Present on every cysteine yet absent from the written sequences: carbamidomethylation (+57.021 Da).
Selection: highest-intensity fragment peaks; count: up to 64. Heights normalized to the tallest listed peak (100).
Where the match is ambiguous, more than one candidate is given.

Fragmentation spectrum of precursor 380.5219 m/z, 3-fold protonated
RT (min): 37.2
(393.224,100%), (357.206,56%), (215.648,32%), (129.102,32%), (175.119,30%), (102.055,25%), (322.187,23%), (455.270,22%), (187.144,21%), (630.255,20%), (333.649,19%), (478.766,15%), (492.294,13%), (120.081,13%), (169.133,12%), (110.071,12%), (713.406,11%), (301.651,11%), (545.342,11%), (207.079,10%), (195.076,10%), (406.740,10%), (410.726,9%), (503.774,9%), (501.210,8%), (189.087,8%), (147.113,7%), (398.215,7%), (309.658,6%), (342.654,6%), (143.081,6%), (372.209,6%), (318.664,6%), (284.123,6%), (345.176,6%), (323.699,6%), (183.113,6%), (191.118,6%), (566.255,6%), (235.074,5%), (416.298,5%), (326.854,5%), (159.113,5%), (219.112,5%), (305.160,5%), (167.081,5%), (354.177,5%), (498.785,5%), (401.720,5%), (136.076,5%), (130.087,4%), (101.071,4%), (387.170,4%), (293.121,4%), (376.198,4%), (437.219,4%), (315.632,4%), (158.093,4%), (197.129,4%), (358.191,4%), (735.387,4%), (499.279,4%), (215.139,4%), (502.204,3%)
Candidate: EM(+15.99)KNEVAFR
Confidence in the match: confident, 99%
Formula: C48H78N14O16S; Precursor mass error: -0.2 ppm; Matched intensity: 35%; Backbone bonds with an ion: 4 of 8; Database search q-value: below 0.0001; Order taken from the database: E1-E5
Ion assignments:
(393.224,100%) = y(3)+, (357.206,56%) = unassigned, (215.648,32%) = unassigned, (129.102,32%) = unassigned, (175.119,30%) = y(1)+, (102.055,25%) = a(1)+, (322.187,23%) = y(2)+, (455.270,22%) = unassigned, (187.144,21%) = unassigned, (630.255,20%) = b(5)-H2O+, (333.649,19%) = unassigned, (478.766,15%) = unassigned, (492.294,13%) = y(4)+, (120.081,13%) = imm F, (169.133,12%) = unassigned, (110.071,12%) = unassigned, (713.406,11%) = unassigned, (301.651,11%) = unassigned, (545.342,11%) = unassigned, (207.079,10%) = unassigned, (195.076,10%) = unassigned, (406.740,10%) = unassigned, (410.726,9%) = unassigned, (503.774,9%) = unassigned, (501.210,8%) = b(4)-H2O+, (189.087,8%) = unassigned, (147.113,7%) = unassigned, (398.215,7%) = unassigned, (309.658,6%) = unassigned, (342.654,6%) = unassigned, (143.081,6%) = unassigned, (372.209,6%) = unassigned, (318.664,6%) = unassigned, (284.123,6%) = unassigned, (345.176,6%) = unassigned, (323.699,6%) = unassigned, (183.113,6%) = unassigned, (191.118,6%) = unassigned, (566.255,6%) = unassigned, (235.074,5%) = unassigned, (416.298,5%) = unassigned, (326.854,5%) = unassigned, (159.113,5%) = unassigned, (219.112,5%) = unassigned, (305.160,5%) = y(2)-NH3+, (167.081,5%) = unassigned, (354.177,5%) = unassigned, (498.785,5%) = unassigned, (401.720,5%) = unassigned, (136.076,5%) = unassigned, (130.087,4%) = unassigned, (101.071,4%) = unassigned, (387.170,4%) = b(3)-H2O+, (293.121,4%) = unassigned, (376.198,4%) = y(3)-NH3+, (437.219,4%) = unassigned, (315.632,4%) = b(5)-H2O++, (158.093,4%) = y(1)-NH3+, (197.129,4%) = unassigned, (358.191,4%) = unassigned, (735.387,4%) = unassigned, (499.279,4%) = unassigned, (215.139,4%) = unassigned, (502.204,3%) = unassigned

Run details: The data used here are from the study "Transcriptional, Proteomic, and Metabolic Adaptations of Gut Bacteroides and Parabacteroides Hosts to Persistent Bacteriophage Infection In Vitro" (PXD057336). For digestion, trypsin was used. Precursors were fragmented using HCD; instrument: Orbitrap Exploris 480.